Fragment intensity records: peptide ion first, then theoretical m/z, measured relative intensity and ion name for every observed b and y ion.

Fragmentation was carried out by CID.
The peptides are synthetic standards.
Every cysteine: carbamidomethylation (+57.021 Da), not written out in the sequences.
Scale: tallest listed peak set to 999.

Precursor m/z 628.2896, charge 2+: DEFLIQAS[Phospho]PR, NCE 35
> 245.0768 = 160 = b2
> 272.1717 = 260 = y2
> 376.1786 = 40 = y6(2+)
> 392.1452 = 350 = b3
> 432.7206 = 10 = y7(2+)
> 439.1701 = 470 = y3
> 505.2293 = 599 = b4
> 506.2548 = 450 = y8(2+)
> 510.2072 = 440 = y4
> 570.7761 = 180 = y9(2+)
> 618.3134 = 999 = b5
> 638.2657 = 190 = y5
> 746.3719 = 220 = b6
> 751.3499 = 549 = y6
> 817.4091 = 370 = b7
> 864.4339 = 220 = y7
> 984.4074 = 30 = b8
> 1011.5023 = 120 = y8
> 1081.4602 = 10 = b9

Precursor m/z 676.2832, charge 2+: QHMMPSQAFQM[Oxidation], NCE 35
> 266.1248 = 40 = b2
> 294.1118 = 240 = y2
> 313.1329 = 40 = b5(2+)
> 356.6489 = 10 = b6(2+)
> 397.1653 = 130 = b3
> 441.1802 = 310 = y3
> 456.1967 = 80 = b8(2+)
> 512.2173 = 390 = y4
> 528.2057 = 490 = b4
> 529.7310 = 180 = b9(2+)
> 593.7603 = 320 = b10(2+)
> 612.2540 = 340 = y10(2+)
> 625.2585 = 50 = b5
> 640.2759 = 150 = y5
> 712.2905 = 50 = b6
> 727.3079 = 40 = y6
> 824.3607 = 999 = y7
> 840.3491 = 280 = b7
> 911.3862 = 450 = b8
> 955.4012 = 60 = y8
> 1058.4546 = 450 = b9
> 1086.4417 = 40 = y9
> 1186.5132 = 350 = b10

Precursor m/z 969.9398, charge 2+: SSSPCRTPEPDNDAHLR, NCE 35
> 425.2619 = 20 = y3
> 496.2990 = 919 = y4
> 611.3260 = 40 = y5
> 675.2879 = 100 = b6
> 725.3689 = 999 = y6
> 776.3356 = 100 = b7
> 826.3419 = 30 = b15(2+)
> 839.3917 = 50 = y14(2+)
> 840.3959 = 30 = y7
> 873.3883 = 20 = b8
> 882.8839 = 50 = b16(2+)
> 926.4238 = 130 = y16(2+)
> 937.4486 = 639 = y8
> 1002.4309 = 529 = b9
> 1066.4912 = 20 = y9
> 1099.4836 = 20 = b10
> 1163.5439 = 220 = y10
> 1214.5106 = 859 = b11
> 1264.5917 = 120 = y11
> 1328.5536 = 20 = b12
> 1443.5804 = 699 = b13
> 1514.6176 = 40 = b14
> 1764.7606 = 60 = b16

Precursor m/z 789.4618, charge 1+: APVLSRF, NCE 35
> 268.1656 = 90 = b3
> 322.1874 = 50 = y2
> 381.2496 = 150 = b4
> 409.2194 = 40 = y3
> 468.2816 = 90 = b5
> 522.3035 = 100 = y4
> 621.3719 = 60 = y5
> 624.3828 = 999 = b6
> 718.4246 = 40 = y6

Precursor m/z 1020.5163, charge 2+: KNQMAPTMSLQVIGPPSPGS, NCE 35
> 444.2089 = 30 = y5
> 502.2442 = 30 = b4
> 541.2617 = 380 = y6
> 551.7728 = 10 = b10(2+)
> 573.2814 = 150 = b5
> 598.2831 = 509 = y7
> 670.3341 = 20 = b6
> 711.3672 = 250 = y8
> 721.8784 = 20 = b13(2+)
> 750.3891 = 20 = b14(2+)
> 771.3818 = 30 = b7
> 798.9155 = 20 = b15(2+)
> 810.4356 = 120 = y9
> 890.9579 = 130 = b17(2+)
> 902.4222 = 220 = b8
> 938.4942 = 100 = y10
> 939.4843 = 60 = b18(2+)
> 967.9950 = 230 = b19(2+)
> 989.4543 = 110 = b9
> 1051.5782 = 30 = y11
> 1102.5383 = 100 = b10
> 1138.6102 = 110 = y12
> 1230.5969 = 120 = b11
> 1269.6508 = 30 = y13
> 1329.6654 = 310 = b12
> 1442.7494 = 999 = b13
> 1467.7512 = 310 = y15
> 1499.7709 = 420 = b14
> 1538.7883 = 80 = y16
> 1596.8236 = 30 = b15
> 1780.9084 = 80 = b17
> 1797.8873 = 10 = y18

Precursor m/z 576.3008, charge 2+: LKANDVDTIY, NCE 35
> 182.0812 = 160 = y1
> 242.1863 = 40 = b2
> 295.1652 = 110 = y2
> 378.6980 = 30 = b7(2+)
> 396.2129 = 10 = y3
> 427.2664 = 40 = b4
> 429.2218 = 60 = b8(2+)
> 485.7638 = 539 = b9(2+)
> 511.2399 = 110 = y4
> 519.7587 = 60 = y9(2+)
> 542.2933 = 50 = b5
> 610.3083 = 20 = y5
> 641.3617 = 200 = b6
> 725.3352 = 20 = y6
> 756.3887 = 70 = b7
> 839.3781 = 90 = y7
> 857.4363 = 240 = b8
> 910.4153 = 60 = y8
> 970.5204 = 999 = b9

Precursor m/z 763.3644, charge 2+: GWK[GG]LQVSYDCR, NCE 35
> 244.1080 = 20 = b2
> 335.1496 = 430 = y2
> 450.1765 = 160 = y3
> 457.2481 = 20 = b7(2+)
> 486.2459 = 480 = b3
> 596.2933 = 10 = b9(2+)
> 599.3300 = 350 = b4
> 613.2399 = 250 = y4
> 641.8141 = 669 = y9(2+)
> 700.2719 = 999 = y5
> 727.3886 = 250 = b5
> 734.8537 = 60 = y10(2+)
> 799.3403 = 559 = y6
> 826.4570 = 500 = b6
> 913.4890 = 140 = b7
> 927.3989 = 569 = y7
> 1040.4829 = 809 = y8
> 1076.5524 = 120 = b8
> 1191.5793 = 230 = b9
> 1282.6208 = 40 = y9
> 1351.6100 = 30 = b10

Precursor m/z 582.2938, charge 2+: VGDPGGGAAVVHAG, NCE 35
> 272.1241 = 60 = b3
> 284.1353 = 30 = y3
> 369.1768 = 20 = b4
> 369.6983 = 20 = y9(2+)
> 383.2037 = 60 = y4
> 426.1983 = 30 = b5
> 446.7354 = 999 = y11(2+)
> 482.2722 = 60 = y5
> 483.2198 = 50 = b6
> 504.2489 = 210 = y12(2+)
> 509.2592 = 100 = b12(2+)
> 532.7596 = 30 = y13(2+)
> 540.2413 = 20 = b7
> 544.7778 = 120 = b13(2+)
> 553.3093 = 80 = y6
> 611.2784 = 40 = b8
> 624.3464 = 30 = y7
> 681.3679 = 40 = y8
> 682.3155 = 60 = b9
> 738.3893 = 60 = y9
> 781.3839 = 50 = b10
> 795.4108 = 60 = y10
> 880.4523 = 40 = b11
> 892.4636 = 190 = y11
> 1007.4905 = 10 = y12

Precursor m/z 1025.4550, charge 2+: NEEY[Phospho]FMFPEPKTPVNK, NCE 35
> 360.2242 = 10 = y3
> 373.1354 = 50 = b3
> 457.2769 = 170 = y4
> 505.2875 = 10 = y9(2+)
> 558.3246 = 60 = y5
> 616.1650 = 50 = b4
> 644.3419 = 10 = y11(2+)
> 686.4196 = 10 = y6
> 717.8762 = 40 = y12(2+)
> 763.2335 = 160 = b5
> 783.4723 = 420 = y7
> 797.3202 = 20 = b12(2+)
> 839.3909 = 90 = y13(2+)
> 894.2739 = 370 = b6
> 895.3808 = 100 = b14(2+)
> 903.9122 = 60 = y14(2+)
> 912.5149 = 90 = y8
> 952.4023 = 90 = b15(2+)
> 968.4335 = 70 = y15(2+)
> 1009.5677 = 999 = y9
> 1041.3424 = 180 = b7
> 1138.3951 = 70 = b8
> 1156.6361 = 350 = y10
> 1267.4377 = 130 = b9
> 1287.6765 = 130 = y11
> 1364.4905 = 20 = b10
> 1434.7450 = 130 = y12
> 1492.5854 = 50 = b11
> 1593.6332 = 40 = b12
> 1677.7747 = 20 = y13
> 1789.7543 = 120 = b14
> 1903.7972 = 10 = b15

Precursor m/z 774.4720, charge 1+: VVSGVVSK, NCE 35
> 234.1448 = 50 = y2
> 286.1761 = 20 = b3
> 333.2133 = 400 = y3
> 343.1976 = 599 = b4
> 432.2816 = 70 = y4
> 442.2660 = 999 = b5
> 489.3031 = 130 = y5
> 541.3344 = 390 = b6
> 576.3351 = 759 = y6
> 628.3665 = 100 = b7
> 675.4036 = 50 = y7

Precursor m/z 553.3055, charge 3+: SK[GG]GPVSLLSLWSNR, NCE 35
> 175.1190 = 10 = y1
> 281.6403 = 20 = y4(2+)
> 289.1619 = 120 = y2
> 330.1772 = 30 = b2
> 338.1823 = 30 = y5(2+)
> 376.1939 = 370 = y3
> 381.6983 = 50 = y6(2+)
> 387.1987 = 40 = b3
> 392.2216 = 60 = b7(2+)
> 438.2403 = 30 = y7(2+)
> 448.7636 = 310 = b8(2+)
> 484.2514 = 50 = b4
> 492.2797 = 220 = b9(2+)
> 494.7823 = 80 = y8(2+)
> 538.2984 = 40 = y9(2+)
> 562.2732 = 999 = y4
> 583.3198 = 110 = b5
> 641.8613 = 230 = b11(2+)
> 664.8697 = 30 = y12(2+)
> 670.3519 = 40 = b6
> 675.3573 = 110 = y5
> 685.3774 = 150 = b12(2+)
> 742.3988 = 40 = b13(2+)
> 762.3893 = 230 = y6
> 783.4359 = 130 = b7
> 875.4734 = 20 = y7
> 896.5200 = 60 = b8
> 983.5520 = 30 = b9
> 1096.6361 = 10 = b10

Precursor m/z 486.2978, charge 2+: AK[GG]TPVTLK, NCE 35
> 147.1128 = 20 = y1
> 260.1969 = 40 = y2
> 279.1865 = 10 = y5(2+)
> 314.1823 = 300 = b2
> 361.2445 = 110 = y3
> 415.2299 = 190 = b3
> 450.7793 = 140 = y7(2+)
> 460.3130 = 40 = y4
> 512.2827 = 10 = b4
> 557.3657 = 390 = y5
> 611.3511 = 40 = b5
> 658.4134 = 999 = y6
> 712.3988 = 30 = b6
> 825.4828 = 70 = b7